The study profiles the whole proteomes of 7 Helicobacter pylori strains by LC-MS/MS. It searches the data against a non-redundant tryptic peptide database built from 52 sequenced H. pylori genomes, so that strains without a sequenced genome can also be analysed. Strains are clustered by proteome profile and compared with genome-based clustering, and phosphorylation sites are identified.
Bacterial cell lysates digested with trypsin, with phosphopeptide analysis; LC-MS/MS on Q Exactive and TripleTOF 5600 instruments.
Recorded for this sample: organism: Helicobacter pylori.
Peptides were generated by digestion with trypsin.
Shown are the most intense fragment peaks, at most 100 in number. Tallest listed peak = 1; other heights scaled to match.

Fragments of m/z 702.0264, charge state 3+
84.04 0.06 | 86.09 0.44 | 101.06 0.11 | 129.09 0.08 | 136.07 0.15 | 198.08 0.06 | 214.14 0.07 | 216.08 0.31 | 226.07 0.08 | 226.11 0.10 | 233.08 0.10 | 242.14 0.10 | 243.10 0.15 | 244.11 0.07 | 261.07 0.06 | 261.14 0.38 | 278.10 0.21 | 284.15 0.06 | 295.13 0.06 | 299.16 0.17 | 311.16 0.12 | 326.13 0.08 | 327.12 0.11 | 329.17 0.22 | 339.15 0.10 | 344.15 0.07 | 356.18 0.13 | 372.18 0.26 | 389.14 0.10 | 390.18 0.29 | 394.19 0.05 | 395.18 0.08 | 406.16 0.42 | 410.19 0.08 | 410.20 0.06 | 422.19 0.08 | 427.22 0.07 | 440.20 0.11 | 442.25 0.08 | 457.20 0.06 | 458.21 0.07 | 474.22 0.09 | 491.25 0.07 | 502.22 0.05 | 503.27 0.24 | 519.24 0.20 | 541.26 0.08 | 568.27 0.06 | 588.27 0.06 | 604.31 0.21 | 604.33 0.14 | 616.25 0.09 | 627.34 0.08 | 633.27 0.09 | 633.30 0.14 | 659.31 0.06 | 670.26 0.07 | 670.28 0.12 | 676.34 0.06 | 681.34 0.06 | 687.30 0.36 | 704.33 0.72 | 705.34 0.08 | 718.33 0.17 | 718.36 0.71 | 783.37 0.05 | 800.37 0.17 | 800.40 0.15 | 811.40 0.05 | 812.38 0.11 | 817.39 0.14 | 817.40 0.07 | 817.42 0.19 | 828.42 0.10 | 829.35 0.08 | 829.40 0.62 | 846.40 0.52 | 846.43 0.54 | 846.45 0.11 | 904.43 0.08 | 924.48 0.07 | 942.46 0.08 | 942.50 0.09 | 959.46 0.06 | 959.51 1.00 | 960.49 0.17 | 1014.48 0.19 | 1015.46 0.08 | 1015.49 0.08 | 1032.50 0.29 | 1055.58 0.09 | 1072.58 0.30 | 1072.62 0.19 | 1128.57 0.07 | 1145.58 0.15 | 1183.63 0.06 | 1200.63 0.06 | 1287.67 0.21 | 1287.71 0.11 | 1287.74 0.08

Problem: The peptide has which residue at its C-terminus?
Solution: Lysine (K).

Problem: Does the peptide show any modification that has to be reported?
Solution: No modification to report.

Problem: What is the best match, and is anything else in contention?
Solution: YNQINAISQLLQNTLENK (0.99)

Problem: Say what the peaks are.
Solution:
503.27	y4
604.33	y5
718.36	y6
846.43	y7
959.51	y8
1072.58	y9
1200.63	y10
1287.71	y11
519.24	b4
633.30	b5
704.33	b6
817.42	b7
904.43	b8
1032.50	b9
1145.58	b10
828.42	y7-H2O
829.40	y7-NH3
942.50	y8-NH3
1055.58	y9-NH3
1183.63	y10-NH3
389.14	b3-NH3
502.22	b4-NH3
687.30	b6-NH3
800.40	b7-NH3
1014.48	b9-H2O
1015.49	b9-NH3
1128.57	b10-NH3
676.34	a6
86.09	Imm-L/I

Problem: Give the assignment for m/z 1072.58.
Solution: Peak m/z 1072.58 -> y9: the last 9 residues (LLQNTLENK), charge 1+.

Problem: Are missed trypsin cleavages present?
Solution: None present.

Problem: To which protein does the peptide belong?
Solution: SabA N-terminal extracellular adhesion domain-containing protein (B0X41_02775, A0AB36KD07, Helicobacter pylori), residues 129 to 146; the same sequence is also encoded elsewhere (other genes: 2).

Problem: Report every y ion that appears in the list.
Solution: y4, y5, y6, y7, y8, y9, y10 and y11.